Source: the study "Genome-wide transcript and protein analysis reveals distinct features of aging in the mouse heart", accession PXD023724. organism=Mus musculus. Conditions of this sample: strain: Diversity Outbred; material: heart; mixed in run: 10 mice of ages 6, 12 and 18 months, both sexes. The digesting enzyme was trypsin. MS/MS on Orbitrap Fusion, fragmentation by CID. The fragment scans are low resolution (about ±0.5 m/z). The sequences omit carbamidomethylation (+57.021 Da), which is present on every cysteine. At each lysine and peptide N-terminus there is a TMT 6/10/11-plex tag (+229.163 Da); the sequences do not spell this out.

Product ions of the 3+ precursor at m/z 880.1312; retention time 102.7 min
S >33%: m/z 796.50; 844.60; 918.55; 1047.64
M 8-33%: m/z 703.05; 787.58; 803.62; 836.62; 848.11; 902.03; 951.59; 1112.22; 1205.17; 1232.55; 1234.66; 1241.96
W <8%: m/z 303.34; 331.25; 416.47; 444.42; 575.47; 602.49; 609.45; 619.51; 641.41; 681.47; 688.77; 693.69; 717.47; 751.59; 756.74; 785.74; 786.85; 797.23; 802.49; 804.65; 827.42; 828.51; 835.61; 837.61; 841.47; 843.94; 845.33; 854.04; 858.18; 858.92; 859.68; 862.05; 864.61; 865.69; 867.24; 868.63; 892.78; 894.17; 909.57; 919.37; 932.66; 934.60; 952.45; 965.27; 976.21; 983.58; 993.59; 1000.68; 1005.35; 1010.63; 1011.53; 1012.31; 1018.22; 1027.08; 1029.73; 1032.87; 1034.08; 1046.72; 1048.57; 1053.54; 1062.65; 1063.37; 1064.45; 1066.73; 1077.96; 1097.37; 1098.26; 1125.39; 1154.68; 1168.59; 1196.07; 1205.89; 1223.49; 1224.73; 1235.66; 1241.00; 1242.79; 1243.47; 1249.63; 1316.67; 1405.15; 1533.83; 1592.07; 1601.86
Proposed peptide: TLMLN(deam)EDKPADDYSAVLQR
Posterior probability: 99%
Next best: none
Modified residues: deamidation on N5 | Monoisotopic mass: 2637.3726 Da | Cleavages seen: 16 of 18 | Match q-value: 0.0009 | Protein: Sarcalumenin (Srl, Q7TQ48) | Taxon: Mus musculus | Observed mass: 2637.372 Da
Peaks accounted for: 836.62 is y_7, 951.59 is y_8, 1066.73 is y_9, 1234.66 is y_11, 1592.07 is y_12, 796.50 is y_12 2+, 854.04 is y_13 2+, 918.55 is y_14 2+, 976.21 is y_15 2+, 1032.87 is y_16 2+, 1098.26 is y_17 2+, 1154.68 is y_18 2+, 331.25 is b_1, 444.42 is b_2, 575.47 is b_3, 803.62 is b_5, 932.66 is b_6, 1047.64 is b_7, 703.05 is b_8 2+, 751.59 is b_9 2+, 844.60 is b_11 2+, 902.03 is b_12 2+, 1027.08 is b_14 2+, 1062.65 is b_15 2+, 1112.22 is b_16 2+, 1232.55 is b_18 2+, 934.60 is y_8-NH3, 804.65 is b_5 isotope, 837.61 is y_7 isotope, 952.45 is y_8 isotope, 1048.57 is b_7 isotope, 1235.66 is y_11 isotope